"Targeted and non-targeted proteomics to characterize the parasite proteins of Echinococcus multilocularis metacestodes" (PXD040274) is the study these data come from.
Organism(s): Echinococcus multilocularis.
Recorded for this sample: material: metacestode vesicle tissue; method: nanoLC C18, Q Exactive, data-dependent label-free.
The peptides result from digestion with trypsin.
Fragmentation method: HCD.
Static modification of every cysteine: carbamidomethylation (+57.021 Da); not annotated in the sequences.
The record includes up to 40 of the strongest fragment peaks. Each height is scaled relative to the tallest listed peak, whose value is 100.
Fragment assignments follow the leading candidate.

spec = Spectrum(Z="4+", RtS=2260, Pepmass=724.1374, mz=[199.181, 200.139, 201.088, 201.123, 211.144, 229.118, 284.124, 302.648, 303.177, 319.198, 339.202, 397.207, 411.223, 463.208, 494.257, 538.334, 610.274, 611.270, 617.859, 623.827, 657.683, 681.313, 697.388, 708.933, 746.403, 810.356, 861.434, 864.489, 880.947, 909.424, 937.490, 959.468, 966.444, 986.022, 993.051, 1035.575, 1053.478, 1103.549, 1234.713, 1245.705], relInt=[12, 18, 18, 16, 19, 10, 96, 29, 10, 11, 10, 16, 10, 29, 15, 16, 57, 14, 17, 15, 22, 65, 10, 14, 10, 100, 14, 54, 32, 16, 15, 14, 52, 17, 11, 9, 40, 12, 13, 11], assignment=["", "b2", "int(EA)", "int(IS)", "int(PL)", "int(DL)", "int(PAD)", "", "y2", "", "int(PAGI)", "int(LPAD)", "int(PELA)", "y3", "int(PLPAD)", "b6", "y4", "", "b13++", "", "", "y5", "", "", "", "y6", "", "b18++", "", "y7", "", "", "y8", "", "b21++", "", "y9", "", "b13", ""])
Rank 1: KAPAGISAKPELAPLPADLSGVEAFCQR (fairly confident)
Modified residues: only the fixed ones
Chemical formula: C128H209N35O39S
Precursor error: +1.3 ppm
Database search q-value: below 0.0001
Measured neutral mass: 2892.520 Da